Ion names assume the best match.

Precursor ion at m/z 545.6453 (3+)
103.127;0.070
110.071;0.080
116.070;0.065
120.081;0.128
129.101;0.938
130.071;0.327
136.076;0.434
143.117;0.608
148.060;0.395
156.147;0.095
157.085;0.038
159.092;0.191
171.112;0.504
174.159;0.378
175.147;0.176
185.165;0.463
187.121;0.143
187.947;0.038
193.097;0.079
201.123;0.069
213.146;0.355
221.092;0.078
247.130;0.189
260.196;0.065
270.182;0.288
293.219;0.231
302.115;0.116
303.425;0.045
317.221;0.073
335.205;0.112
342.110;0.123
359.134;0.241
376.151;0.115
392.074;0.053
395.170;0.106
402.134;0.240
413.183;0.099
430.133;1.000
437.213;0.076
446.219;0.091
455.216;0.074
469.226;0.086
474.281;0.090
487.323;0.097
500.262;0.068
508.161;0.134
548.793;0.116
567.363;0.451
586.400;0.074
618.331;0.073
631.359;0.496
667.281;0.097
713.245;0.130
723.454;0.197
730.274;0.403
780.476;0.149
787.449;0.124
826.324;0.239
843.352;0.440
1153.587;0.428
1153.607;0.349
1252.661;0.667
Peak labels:
- immonium H, 110.071
- y1-H2O, 129.101
- a2, 143.117
- b2, 171.112
- y2, 260.196
- b3, 270.182
- y3, 317.221
- y5, 487.323
- y11++, 548.793
- y6, 586.400
- y13-NH3++, 618.331
- y7, 723.454
- y8, 780.476
- y12, 1153.587
- y13, 1252.661
Peptide call: AVVIVGDSNGHVGLGIK
Assignment confidence: very high, 99%
Modified residues: none
Calculated monoisotopic mass: 1633.9152 Da
Bonds covered: 11 of 16
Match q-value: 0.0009
Observed mass: 1633.914 Da
Residues whose order the peaks leave open: A1-V2, D7-N9, G13-L14, I16-K17

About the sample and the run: Peptides were generated by digestion with trypsin.